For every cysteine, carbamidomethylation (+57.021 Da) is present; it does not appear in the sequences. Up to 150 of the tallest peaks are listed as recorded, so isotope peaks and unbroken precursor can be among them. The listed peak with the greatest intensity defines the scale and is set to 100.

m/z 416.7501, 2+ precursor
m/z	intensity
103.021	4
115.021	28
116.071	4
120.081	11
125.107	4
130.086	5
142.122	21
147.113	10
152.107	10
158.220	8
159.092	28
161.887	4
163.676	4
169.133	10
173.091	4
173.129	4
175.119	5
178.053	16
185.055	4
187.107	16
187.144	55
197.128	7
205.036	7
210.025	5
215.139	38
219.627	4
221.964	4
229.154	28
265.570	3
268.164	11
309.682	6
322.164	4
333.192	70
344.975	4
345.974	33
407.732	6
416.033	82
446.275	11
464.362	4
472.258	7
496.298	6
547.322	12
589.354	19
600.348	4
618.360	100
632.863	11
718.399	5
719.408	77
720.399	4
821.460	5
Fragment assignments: 147.11 (y1 +K), 333.19 (y2 +W), 446.28 (y3 +I), 547.32 (y4 +T), 618.36 (y5 +A), 309.68 (y5²⁺), 719.41 (y6 +T), 215.14 (b2 +LT), 130.09 (y1-NH3), 600.35 (y5-H2O), 197.13 (b2-H2O), 268.16 (b3-H2O), 187.14 (a2), 173.09 (int(TA)), 472.26 (int(ATIW)), 159.09 (W immonium)
Candidates:
- LTATIWK	confident
Theoretical neutral mass: 831.4854 Da
Precursor error: +0.2 ppm
Bond coverage: 6 of 6
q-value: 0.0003
Protein match: NF-kappa-B-repressing factor (NKRF, O15226)
Residues: 177-183
Order not fixed by the main ion series: none

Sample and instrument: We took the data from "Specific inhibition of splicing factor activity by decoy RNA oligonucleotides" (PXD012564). Sample from Homo sapiens. Sample details: strain: HEK293; material: nuclear extract; extract: biotinylated RNA oligonucleotide pull-down. Proteins were digested with trypsin. Source instrument: Q Exactive. Note that fragments of known charge are reported as if singly charged.